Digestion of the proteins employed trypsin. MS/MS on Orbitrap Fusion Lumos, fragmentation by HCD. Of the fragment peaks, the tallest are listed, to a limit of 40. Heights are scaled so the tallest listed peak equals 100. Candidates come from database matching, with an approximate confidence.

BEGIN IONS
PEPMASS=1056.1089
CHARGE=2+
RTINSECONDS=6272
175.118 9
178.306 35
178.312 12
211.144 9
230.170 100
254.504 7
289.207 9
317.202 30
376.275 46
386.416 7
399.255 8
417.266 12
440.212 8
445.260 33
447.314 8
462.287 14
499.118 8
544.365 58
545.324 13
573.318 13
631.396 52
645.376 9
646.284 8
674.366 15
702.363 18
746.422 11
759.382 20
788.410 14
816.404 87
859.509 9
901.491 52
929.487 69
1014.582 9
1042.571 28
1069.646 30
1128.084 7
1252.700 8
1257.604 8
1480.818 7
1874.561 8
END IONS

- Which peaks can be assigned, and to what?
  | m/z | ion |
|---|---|
| 376.28 | y1 |
| 447.31 | y2 |
| 544.37 | y3 |
| 631.40 | y4 |
| 746.42 | y5 |
| 859.51 | y6 |
| 1069.65 | y8 |
| 317.20 | b1 |
| 445.26 | b2 |
| 573.32 | b3 |
| 702.36 | b4 |
| 759.38 | b5 |
| 816.40 | b6 |
| 929.49 | b7 |
| 1042.57 | b8 |
| 1252.70 | b10 |
| 1480.82 | b12 |
| 289.21 | a1 |
| 417.27 | a2 |
| 545.32 | a3 |
| 674.37 | a4 |
| 788.41 | a6 |
| 901.49 | a7 |
| 1014.58 | a8 |
| 211.14 | int. LP |
| 230.17 | whole tag |

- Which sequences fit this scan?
  (tmt)-SQQEGGILPLLDSPAK(tmt)
Match confidence: near certain